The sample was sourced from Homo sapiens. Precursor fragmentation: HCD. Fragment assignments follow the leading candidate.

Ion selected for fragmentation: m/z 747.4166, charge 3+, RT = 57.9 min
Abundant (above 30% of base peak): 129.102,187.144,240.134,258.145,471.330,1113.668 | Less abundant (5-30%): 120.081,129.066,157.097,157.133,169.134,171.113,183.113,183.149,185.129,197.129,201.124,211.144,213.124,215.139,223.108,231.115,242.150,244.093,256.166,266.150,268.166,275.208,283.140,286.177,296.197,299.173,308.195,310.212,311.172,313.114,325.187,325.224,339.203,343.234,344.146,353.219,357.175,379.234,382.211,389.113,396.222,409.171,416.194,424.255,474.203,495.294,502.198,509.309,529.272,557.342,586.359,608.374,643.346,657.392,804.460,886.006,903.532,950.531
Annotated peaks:
F immonium 120.081
y(1)-18 129.102
a(2) 215.139
internal ALG 242.150
internal GAD 244.093
internal IAA 256.166
internal TIA-18 268.166
y(2) 275.208
internal TIA 286.177
internal PIV 310.212
internal PVK 325.224
internal LGAD 357.175
y(4) 471.330
y(10)(2+) 557.342
y(5) 586.359
internal PIVFAD 643.346
y(6) 657.392
y(7) 804.460
y(8) 903.532
y(10) 1113.668
Likeliest peptide: [+42.0106]-VTIAALGADC[+57.0215]IPIVFADPVKK (fairly high, 90%)
PTMs: acetylation on the N-terminus and carbamidomethylation on C10; Molecular formula: C103H170N24O29S; Calculated mass: 2239.2286 Da; Precursor mass error: -0.3 ppm; Order taken from the database: V1-I11, P12-I13, P18-V19